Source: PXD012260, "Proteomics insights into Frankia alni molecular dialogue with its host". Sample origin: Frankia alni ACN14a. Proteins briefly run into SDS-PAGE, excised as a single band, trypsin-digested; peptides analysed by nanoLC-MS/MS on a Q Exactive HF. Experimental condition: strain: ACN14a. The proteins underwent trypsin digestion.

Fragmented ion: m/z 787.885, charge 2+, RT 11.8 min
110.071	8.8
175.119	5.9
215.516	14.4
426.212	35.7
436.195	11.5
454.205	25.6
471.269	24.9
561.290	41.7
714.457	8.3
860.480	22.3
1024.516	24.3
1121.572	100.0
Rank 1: AASSHPPAAAQDAGPAR
Est. probability: 90%
Monoisotopic mass: 1573.7597 Da
Intensity explained: 86%
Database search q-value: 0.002
Neutral mass: 1573.755 Da
Residues whose order the peaks leave open: A1-H5, P7-D12, A13-A16
Peak labels: y1+ 175.119, y5+ 471.269, y11+ 1024.516, y12+ 1121.572, y12++ 561.290, b5+ 454.205, b5-H2O+ 436.195, a5+ 426.212, Imm-H 110.071